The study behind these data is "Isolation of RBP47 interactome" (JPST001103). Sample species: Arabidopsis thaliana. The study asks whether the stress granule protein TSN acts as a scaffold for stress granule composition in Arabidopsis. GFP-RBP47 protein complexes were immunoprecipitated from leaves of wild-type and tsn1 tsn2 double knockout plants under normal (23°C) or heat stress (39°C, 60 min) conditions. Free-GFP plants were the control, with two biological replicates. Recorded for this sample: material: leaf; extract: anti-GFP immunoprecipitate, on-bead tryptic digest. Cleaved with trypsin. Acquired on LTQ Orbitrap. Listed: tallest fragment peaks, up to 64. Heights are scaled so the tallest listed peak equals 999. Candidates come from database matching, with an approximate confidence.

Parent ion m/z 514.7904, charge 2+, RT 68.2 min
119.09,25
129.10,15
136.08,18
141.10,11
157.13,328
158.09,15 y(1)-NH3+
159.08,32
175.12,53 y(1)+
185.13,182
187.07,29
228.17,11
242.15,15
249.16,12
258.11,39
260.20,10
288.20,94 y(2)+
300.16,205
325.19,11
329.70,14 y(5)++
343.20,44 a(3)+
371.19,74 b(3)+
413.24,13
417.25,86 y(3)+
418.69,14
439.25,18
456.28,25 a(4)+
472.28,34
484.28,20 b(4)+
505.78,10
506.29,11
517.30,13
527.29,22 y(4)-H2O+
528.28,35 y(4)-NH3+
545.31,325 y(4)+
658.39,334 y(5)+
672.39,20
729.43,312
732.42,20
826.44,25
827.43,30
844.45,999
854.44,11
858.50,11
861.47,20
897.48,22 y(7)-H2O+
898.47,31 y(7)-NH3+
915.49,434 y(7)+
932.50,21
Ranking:
  LEQLQELR (0.99)
PTMs: none
Molecular formula: C44H77N13O15
Precursor mass error: +0.0 ppm
Explained intensity: 39%
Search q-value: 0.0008
Observed mass: 1027.566 Da
Residues the ladder does not order: E2-Q3